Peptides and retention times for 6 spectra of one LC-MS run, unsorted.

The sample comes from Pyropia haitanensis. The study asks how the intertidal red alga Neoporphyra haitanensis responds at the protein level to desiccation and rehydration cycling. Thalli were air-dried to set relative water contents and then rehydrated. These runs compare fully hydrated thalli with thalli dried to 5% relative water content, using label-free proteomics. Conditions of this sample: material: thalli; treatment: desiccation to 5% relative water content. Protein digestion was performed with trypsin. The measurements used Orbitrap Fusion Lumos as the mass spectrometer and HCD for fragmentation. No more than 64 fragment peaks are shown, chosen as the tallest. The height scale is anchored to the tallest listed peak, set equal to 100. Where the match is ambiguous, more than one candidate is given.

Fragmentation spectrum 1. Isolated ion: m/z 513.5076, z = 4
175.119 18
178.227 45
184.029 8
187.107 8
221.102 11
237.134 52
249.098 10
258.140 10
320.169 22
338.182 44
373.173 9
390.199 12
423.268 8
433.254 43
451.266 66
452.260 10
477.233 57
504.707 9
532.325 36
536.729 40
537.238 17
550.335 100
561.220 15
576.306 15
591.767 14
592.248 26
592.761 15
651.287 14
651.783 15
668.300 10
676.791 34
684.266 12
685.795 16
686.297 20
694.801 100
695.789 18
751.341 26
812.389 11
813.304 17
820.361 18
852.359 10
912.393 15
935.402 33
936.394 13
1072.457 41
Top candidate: VHTIVISTQHDDEVSNEK
Confidence in the match: 99%
Identified fragments:
175.119 18 ?
178.227 45 ?
184.029 8 ?
187.107 8 internal-VS
221.102 11 ?
237.134 52 b2
249.098 10 ?
258.140 10 y2-H2O
320.169 22 b3-H2O
338.182 44 b3
373.173 9 y3-NH3
390.199 12 y3
423.268 8 a4
433.254 43 b4-H2O
451.266 66 b4
452.260 10 ?
477.233 57 y4
504.707 9 ?
532.325 36 b5-H2O
536.729 40 y9^2+
537.238 17 ?
550.335 100 b5
561.220 15 ?
576.306 15 y5
591.767 14 ?
592.248 26 y10-NH3^2+
592.761 15 ?
651.287 14 y11^2+
651.783 15 y11^2+ 13C
668.300 10 ?
676.791 34 ?
684.266 12 ?
685.795 16 y12-H2O^2+
686.297 20 y12-NH3^2+
694.801 100 y12^2+
695.789 18 ?
751.341 26 y13^2+
812.389 11 ?
813.304 17 ?
820.361 18 y7
852.359 10 ?
912.393 15 ?
935.402 33 y8
936.394 13 ?
1072.457 41 y9
Retention time: 14.3 min

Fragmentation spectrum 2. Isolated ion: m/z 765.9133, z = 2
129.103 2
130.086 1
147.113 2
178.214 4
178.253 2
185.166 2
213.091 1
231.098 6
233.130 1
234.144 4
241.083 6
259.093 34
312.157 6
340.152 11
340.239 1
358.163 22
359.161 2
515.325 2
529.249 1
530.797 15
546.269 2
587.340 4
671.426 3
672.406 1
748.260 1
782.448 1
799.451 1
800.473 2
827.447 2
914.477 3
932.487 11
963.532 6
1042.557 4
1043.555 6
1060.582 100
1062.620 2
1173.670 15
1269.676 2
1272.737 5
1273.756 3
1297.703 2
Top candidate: EEVLPYERPALSK
Confidence in the match: 99%
Identified fragments:
129.103 2 y1-H2O
130.086 1 y1-NH3
147.113 2 y1
178.214 4 ?
178.253 2 ?
185.166 2 ?
213.091 1 ?
231.098 6 a2
233.130 1 ?
234.144 4 y2
241.083 6 b2-H2O
259.093 34 b2
312.157 6 ?
340.152 11 b3-H2O
340.239 1 ?
358.163 22 b3
359.161 2 ?
515.325 2 y5
529.249 1 ?
530.797 15 y9^2+
546.269 2 internal-PYER
587.340 4 y10^2+
671.426 3 y6
672.406 1 ?
748.260 1 ?
782.448 1 y7-H2O
799.451 1 ?
800.473 2 y7
827.447 2 ?
914.477 3 ?
932.487 11 ?
963.532 6 y8
1042.557 4 y9-H2O
1043.555 6 y9-NH3
1060.582 100 y9
1062.620 2 ?
1173.670 15 y10
1269.676 2 ?
1272.737 5 y11
1273.756 3 ?
1297.703 2 b11
Retention time: 25.9 min

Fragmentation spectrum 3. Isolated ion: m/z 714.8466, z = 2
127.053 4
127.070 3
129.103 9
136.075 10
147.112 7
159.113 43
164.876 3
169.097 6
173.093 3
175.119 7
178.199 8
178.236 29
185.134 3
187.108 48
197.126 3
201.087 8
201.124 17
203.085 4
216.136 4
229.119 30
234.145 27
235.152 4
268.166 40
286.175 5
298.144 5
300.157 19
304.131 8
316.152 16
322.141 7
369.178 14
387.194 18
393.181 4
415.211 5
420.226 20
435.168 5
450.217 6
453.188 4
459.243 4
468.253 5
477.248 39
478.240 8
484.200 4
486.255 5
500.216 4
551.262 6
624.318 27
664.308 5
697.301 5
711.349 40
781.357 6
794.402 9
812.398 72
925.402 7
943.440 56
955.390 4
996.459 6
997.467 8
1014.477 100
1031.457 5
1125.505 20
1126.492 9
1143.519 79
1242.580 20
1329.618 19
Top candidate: VSVEAMTSFGW[Oxidation]AK
Confidence in the match: 99%
Identified fragments:
127.053 4 ?
127.070 3 ?
129.103 9 y1-H2O
136.075 10 ?
147.112 7 y1
159.113 43 a2
164.876 3 ?
169.097 6 b2-H2O
173.093 3 internal-EA-CO
175.119 7 ?
178.199 8 ?
178.236 29 ?
185.134 3 ?
187.108 48 b2
197.126 3 ?
201.087 8 internal-EA
201.124 17 y2-NH3
203.085 4 internal-AM
216.136 4 ?
229.119 30 internal-VE
234.145 27 ?
235.152 4 ?
268.166 40 b3-H2O
286.175 5 b3
298.144 5 ?
300.157 19 internal-VEA
304.131 8 internal-AMT
316.152 16 internal-SVE
322.141 7 ?
369.178 14 ?
387.194 18 ?
393.181 4 internal-TSFG
415.211 5 ?
420.226 20 y3
435.168 5 ?
450.217 6 ?
453.188 4 ?
459.243 4 ?
468.253 5 b5-H2O
477.248 39 y4
478.240 8 ?
484.200 4 ?
486.255 5 b5
500.216 4 ?
551.262 6 ?
624.318 27 y5
664.308 5 ?
697.301 5 ?
711.349 40 y6
781.357 6 ?
794.402 9 ?
812.398 72 y7
925.402 7 ?
943.440 56 y8
955.390 4 ?
996.459 6 y9-H2O
997.467 8 ?
1014.477 100 y9
1031.457 5 ?
1125.505 20 y10-H2O
1126.492 9 y10-NH3
1143.519 79 y10
1242.580 20 y11
1329.618 19 y12
Retention time: 47.2 min

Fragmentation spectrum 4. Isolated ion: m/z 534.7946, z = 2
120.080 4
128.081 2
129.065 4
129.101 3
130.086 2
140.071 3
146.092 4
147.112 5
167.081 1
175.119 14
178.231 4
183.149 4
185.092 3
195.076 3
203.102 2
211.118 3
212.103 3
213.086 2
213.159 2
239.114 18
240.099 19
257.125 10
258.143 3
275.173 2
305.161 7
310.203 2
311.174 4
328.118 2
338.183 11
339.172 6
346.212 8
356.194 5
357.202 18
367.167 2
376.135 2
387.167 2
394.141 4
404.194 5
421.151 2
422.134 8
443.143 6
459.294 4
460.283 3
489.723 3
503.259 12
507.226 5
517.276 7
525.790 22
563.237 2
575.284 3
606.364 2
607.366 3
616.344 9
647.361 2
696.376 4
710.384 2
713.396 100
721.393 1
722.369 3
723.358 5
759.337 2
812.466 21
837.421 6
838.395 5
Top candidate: QQVPLVNDR
Confidence in the match: 99%
Identified fragments:
120.080 4 ?
128.081 2 ?
129.065 4 ?
129.101 3 ?
130.086 2 ?
140.071 3 ?
146.092 4 ?
147.112 5 ?
167.081 1 ?
175.119 14 y1
178.231 4 ?
183.149 4 ?
185.092 3 ?
195.076 3 ?
203.102 2 ?
211.118 3 ?
212.103 3 ?
213.086 2 ?
213.159 2 internal-LV
239.114 18 b2-H2O
240.099 19 b2-NH3
257.125 10 b2
258.143 3 ?
275.173 2 ?
305.161 7 ?
310.203 2 ?
311.174 4 ?
328.118 2 ?
338.183 11 b3-H2O
339.172 6 ?
346.212 8 ?
356.194 5 b3
357.202 18 y6^2+
367.167 2 ?
376.135 2 ?
387.167 2 y3-NH3
394.141 4 ?
404.194 5 y3
421.151 2 ?
422.134 8 ?
443.143 6 ?
459.294 4 ?
460.283 3 ?
489.723 3 ?
503.259 12 y4
507.226 5 ?
517.276 7 ?
525.790 22 p-H2O^2+
563.237 2 ?
575.284 3 ?
606.364 2 ?
607.366 3 ?
616.344 9 y5
647.361 2 ?
696.376 4 y6-NH3
710.384 2 ?
713.396 100 y6
721.393 1 ?
722.369 3 ?
723.358 5 ?
759.337 2 ?
812.466 21 y7
837.421 6 ?
838.395 5 ?
Retention time: 17.7 min

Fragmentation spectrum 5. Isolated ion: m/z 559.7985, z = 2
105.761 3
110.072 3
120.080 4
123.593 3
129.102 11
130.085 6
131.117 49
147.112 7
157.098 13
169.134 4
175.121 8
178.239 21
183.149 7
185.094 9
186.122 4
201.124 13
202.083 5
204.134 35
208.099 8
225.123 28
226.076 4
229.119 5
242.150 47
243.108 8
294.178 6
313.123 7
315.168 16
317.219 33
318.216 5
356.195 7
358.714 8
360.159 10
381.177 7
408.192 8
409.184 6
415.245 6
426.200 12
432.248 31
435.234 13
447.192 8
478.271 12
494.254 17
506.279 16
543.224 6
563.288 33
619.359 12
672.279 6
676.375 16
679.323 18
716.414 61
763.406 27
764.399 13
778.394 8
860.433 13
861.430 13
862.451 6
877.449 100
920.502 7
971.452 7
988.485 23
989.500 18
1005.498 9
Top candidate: LQNSLMDIGK
Confidence in the match: 99%
Identified fragments:
105.761 3 ?
110.072 3 ?
120.080 4 ?
123.593 3 ?
129.102 11 y1-H2O
130.085 6 y1-NH3
131.117 49 ?
147.112 7 y1
157.098 13 ?
169.134 4 ?
175.121 8 ?
178.239 21 ?
183.149 7 ?
185.094 9 ?
186.122 4 ?
201.124 13 internal-SL
202.083 5 internal-NS
204.134 35 y2
208.099 8 ?
225.123 28 b2-NH3
226.076 4 ?
229.119 5 internal-DI
242.150 47 b2
243.108 8 internal-QN
294.178 6 ?
313.123 7 ?
315.168 16 internal-NSL
317.219 33 y3
318.216 5 ?
356.195 7 b3
358.714 8 ?
360.159 10 internal-LMD
381.177 7 ?
408.192 8 ?
409.184 6 ?
415.245 6 ?
426.200 12 b4-NH3
432.248 31 y4
435.234 13 ?
447.192 8 internal-SLMD
478.271 12 ?
494.254 17 y9-H2O^2+
506.279 16 ?
543.224 6 ?
563.288 33 y5
619.359 12 ?
672.279 6 ?
676.375 16 y6
679.323 18 ?
716.414 61 ?
763.406 27 y7
764.399 13 ?
778.394 8 ?
860.433 13 y8-NH3
861.430 13 y8-NH3 13C
862.451 6 ?
877.449 100 y8
920.502 7 ?
971.452 7 ?
988.485 23 y9-NH3
989.500 18 ?
1005.498 9 y9
Retention time: 31.7 min

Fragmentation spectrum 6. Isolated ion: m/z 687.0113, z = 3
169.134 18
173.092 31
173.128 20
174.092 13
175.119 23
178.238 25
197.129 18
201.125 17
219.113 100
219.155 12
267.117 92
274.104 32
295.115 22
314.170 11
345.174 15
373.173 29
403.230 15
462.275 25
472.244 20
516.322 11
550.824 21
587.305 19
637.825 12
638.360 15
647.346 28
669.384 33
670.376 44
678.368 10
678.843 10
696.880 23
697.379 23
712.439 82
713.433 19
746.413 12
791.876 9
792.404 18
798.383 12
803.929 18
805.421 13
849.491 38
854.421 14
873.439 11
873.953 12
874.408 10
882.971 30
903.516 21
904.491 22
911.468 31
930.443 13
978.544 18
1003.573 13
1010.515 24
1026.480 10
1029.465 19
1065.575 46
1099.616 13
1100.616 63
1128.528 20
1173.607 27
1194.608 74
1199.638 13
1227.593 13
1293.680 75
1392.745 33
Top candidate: YMSADVVVESEHPVLIDR
Confidence in the match: 99%
Identified fragments:
169.134 18 internal-PV-CO
173.092 31 ?
173.128 20 ?
174.092 13 ?
175.119 23 y1
178.238 25 ?
197.129 18 internal-PV
201.125 17 ?
219.113 100 ?
219.155 12 ?
267.117 92 a2
274.104 32 internal-SAD
295.115 22 b2
314.170 11 internal-DVV
345.174 15 ?
373.173 29 internal-SADV
403.230 15 y3
462.275 25 ?
472.244 20 ?
516.322 11 y4
550.824 21 ?
587.305 19 ?
637.825 12 ?
638.360 15 ?
647.346 28 y11^2+
669.384 33 ?
670.376 44 ?
678.368 10 ?
678.843 10 ?
696.880 23 y12^2+
697.379 23 y12^2+ 13C
712.439 82 y6
713.433 19 ?
746.413 12 y13^2+
791.876 9 ?
792.404 18 ?
798.383 12 ?
803.929 18 y14^2+
805.421 13 ?
849.491 38 y7
854.421 14 ?
873.439 11 ?
873.953 12 y16-H2O^2+
874.408 10 ?
882.971 30 y16^2+
903.516 21 ?
904.491 22 ?
911.468 31 ?
930.443 13 ?
978.544 18 y8
1003.573 13 ?
1010.515 24 ?
1026.480 10 ?
1029.465 19 ?
1065.575 46 y9
1099.616 13 ?
1100.616 63 ?
1128.528 20 ?
1173.607 27 ?
1194.608 74 y10
1199.638 13 ?
1227.593 13 ?
1293.680 75 y11
1392.745 33 y12
Retention time: 39.9 min